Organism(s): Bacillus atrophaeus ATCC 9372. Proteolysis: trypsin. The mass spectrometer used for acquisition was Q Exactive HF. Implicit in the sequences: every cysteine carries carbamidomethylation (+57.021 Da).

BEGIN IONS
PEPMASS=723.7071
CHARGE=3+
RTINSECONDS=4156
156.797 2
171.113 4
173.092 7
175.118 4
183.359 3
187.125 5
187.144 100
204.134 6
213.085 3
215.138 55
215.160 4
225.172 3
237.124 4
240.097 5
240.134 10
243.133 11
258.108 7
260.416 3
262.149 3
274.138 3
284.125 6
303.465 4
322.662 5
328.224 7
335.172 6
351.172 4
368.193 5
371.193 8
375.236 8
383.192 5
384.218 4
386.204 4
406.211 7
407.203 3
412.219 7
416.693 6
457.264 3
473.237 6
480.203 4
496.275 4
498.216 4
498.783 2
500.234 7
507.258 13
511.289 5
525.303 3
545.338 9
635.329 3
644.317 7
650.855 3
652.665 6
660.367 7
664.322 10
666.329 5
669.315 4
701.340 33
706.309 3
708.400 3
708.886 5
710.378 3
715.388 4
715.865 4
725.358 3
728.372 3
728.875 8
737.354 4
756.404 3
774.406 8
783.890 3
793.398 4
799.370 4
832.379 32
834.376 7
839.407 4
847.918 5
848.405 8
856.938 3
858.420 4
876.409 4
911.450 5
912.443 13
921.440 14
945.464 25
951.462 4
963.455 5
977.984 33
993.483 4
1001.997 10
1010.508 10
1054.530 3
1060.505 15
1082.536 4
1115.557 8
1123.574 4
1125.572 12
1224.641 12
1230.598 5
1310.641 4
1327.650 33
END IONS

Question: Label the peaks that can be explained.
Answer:
204.134,y2
335.172,y3
406.211,y4
507.258,y5
644.317,y6
322.662,y6^2+
701.340,y7
351.172,y7^2+
832.379,y8
416.693,y8^2+
945.464,y9
473.237,y9^2+
1115.557,y11
1230.598,y12
1327.650,y13
664.322,y13^2+
728.372,y14^2+
856.938,y16^2+
921.440,y17^2+
977.984,y18^2+
215.138,b2
328.224,b3
457.264,b4
1054.530,b9
1125.572,b10
1224.641,b11
1310.641,y13-17
783.890,y15-18^2+
847.918,y16-18^2+
848.405,y16-17^2+
912.443,y17-18^2+
660.367,b12-18^2+
187.144,a2
171.113,internal AV
173.092,internal TA
213.085,internal PD
240.097,internal EQ-18
243.133,internal IE
258.108,internal EQ
284.125,internal PDA
368.193,internal QEK-18
371.193,internal IEQ
383.192,internal PDAV
386.204,internal QEK
412.219,internal KPDA
496.275,internal PDAVI
500.234,internal IEQE

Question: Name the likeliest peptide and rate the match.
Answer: {"TIIEQEKPDAVIMGHTAMGK": "99%"}

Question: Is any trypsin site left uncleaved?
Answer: None were missed.

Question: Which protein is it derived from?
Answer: Electron transfer flavoprotein subunit alpha (BATR1942_12020, A0ABM5LZP2), residues 82 to 101.

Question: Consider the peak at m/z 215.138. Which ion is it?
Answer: m/z 215.138 is assigned as b2, that is, the first 2 residues (TI), charge 1+.

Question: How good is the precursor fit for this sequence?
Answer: That is an error of +1.2 ppm, since the calculated m/z is 723.7063.